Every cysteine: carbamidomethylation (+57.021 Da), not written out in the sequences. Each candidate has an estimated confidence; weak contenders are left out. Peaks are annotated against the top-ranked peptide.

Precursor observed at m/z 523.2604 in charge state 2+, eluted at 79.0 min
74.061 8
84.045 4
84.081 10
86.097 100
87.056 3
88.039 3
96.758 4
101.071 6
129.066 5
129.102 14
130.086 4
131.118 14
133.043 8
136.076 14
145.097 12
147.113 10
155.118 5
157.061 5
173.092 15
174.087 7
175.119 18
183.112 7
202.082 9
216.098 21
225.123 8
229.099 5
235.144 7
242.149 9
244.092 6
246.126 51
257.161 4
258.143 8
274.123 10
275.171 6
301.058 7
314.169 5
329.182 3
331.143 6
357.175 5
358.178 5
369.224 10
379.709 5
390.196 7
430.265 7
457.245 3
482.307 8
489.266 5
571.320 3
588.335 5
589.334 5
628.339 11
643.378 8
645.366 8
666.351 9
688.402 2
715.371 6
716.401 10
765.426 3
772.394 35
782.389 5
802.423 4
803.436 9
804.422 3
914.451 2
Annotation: 84.045 E-H2O immonium; 86.097 L/I immonium; 133.043 a1; 175.119 y1; 202.082 internal GSG; 246.126 a2; 258.143 internal LGS; 274.123 b2; 331.143 b3; 571.320 y5; 628.339 y6; 715.371 y7; 772.394 y8
Top hit: CLGSGPGLER, near certain
Modified residues: only the fixed ones; Chemical formula: C42H72N14O15S; Theoretical neutral mass: 1044.5022 Da; Error: +3.8 ppm; Backbone bonds with an ion: 5 of 9; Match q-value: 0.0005; Protein match: Calponin-homology (CH) domain-containing protein (TRIADDRAFT_62084, B3SCS9); Protein positions: 1681-1690; Order not shown by the fragments: C1-L2, P6-E9
Apparently also in the isolation window: IQDVVVDQK [z=2] - 147.113 y1; 242.149 b2; 275.171 y2; 357.175 b3; 390.196 y3; 489.266 y4; 588.335 y5

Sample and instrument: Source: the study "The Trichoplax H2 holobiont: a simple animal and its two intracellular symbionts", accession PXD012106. Sample organism: Trichoplax sp. H2. Sample conditions: material: whole animals. The sample was digested using trypsin. Instrument: Q Exactive, HCD.